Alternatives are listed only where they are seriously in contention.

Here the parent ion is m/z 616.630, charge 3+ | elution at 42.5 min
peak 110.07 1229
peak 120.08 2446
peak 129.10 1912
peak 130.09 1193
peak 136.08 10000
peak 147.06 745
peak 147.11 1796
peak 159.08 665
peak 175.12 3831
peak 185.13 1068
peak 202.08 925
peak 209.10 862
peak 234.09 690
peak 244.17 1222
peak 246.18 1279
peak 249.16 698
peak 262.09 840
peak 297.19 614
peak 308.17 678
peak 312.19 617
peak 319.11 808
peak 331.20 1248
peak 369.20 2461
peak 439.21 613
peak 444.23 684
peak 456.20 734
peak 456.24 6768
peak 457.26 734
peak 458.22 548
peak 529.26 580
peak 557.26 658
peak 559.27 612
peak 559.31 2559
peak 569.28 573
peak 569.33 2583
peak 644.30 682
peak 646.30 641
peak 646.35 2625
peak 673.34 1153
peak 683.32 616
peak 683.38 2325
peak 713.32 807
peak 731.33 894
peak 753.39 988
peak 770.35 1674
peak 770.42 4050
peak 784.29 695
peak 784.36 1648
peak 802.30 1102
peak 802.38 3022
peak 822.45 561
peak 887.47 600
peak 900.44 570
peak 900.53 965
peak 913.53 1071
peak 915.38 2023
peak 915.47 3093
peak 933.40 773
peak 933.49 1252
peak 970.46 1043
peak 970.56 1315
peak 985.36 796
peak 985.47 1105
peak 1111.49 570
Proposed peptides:
#1 ASFNHSSALYSNLSGHR - 0.90
Modifications: none | Chemical formula: C79H118N26O26 | Calculated monoisotopic mass: 1846.8711 Da | Explained intensity: 35% | Backbone bonds with an ion: 7 of 16 | Neutral mass: 1846.868 Da
Ion assignments:
| m/z | ion |
|---|---|
| 136.08 | immonium Y |
| 456.24 | y4+ |
| 175.12 | y1+ |
| 569.33 | y5+ |
| 369.20 | y3+ |
| 120.08 | immonium F |
| 110.07 | immonium H |
| 731.33 | b14-H2O++ |
| 159.08 | b2+ |
| 557.26 | b5+ |
| 439.21 | y4-NH3+ |
| 458.22 | b9++ |

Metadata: The analysed material came from Homo sapiens. Experimental condition: clinical group: histologically normal; time: adult; material: colon; extract: SDS-PAGE gel protein fractionation; method: gel fractionation, LTQ Orbitrap Elite; fraction: 06. Ions fragmented via HCD.